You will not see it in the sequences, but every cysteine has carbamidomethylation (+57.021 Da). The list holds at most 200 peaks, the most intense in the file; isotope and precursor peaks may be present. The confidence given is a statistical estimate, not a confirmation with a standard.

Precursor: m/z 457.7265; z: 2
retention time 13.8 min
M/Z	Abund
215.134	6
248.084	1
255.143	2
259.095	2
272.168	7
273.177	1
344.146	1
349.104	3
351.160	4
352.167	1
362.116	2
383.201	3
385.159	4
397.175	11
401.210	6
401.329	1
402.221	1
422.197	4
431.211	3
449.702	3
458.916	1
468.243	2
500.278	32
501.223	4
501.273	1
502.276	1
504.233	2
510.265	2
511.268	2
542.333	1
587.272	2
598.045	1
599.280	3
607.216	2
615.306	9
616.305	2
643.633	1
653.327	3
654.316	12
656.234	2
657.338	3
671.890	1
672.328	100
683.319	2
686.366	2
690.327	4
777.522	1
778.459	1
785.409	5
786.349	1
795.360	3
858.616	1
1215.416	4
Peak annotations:
272.17  y2 +PR
401.21  y3 +E
500.28  y4 +V
615.31  y5 +D
672.33  y6 +G
785.41  y7 +L
255.14  y2-NH3
383.20  y3-H2O
654.32  y6-H2O
397.18  b4-H2O
215.13  a2
616.31  y5 isotope
Suggested sequence: ELGDVEPR
Posterior probability: 0.99
Could also be: n/a
PTMs: none; Calculated monoisotopic mass: 913.4505 Da; Cleavages seen: 6 of 7; Source protein: Amidase domain-containing protein (PDIGIT_LOCUS12858, A0A9W4XT52); Protein positions: 70-77; Precursor neutral mass: 913.438 Da; Residues whose order the peaks leave open: P7-R8

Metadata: Sample from Periconia digitata. The sample: strain: Y3 (CNCM I-4278); material: mycelium. The proteins had been digested by trypsin. Mass spectrometer: timsTOF Pro.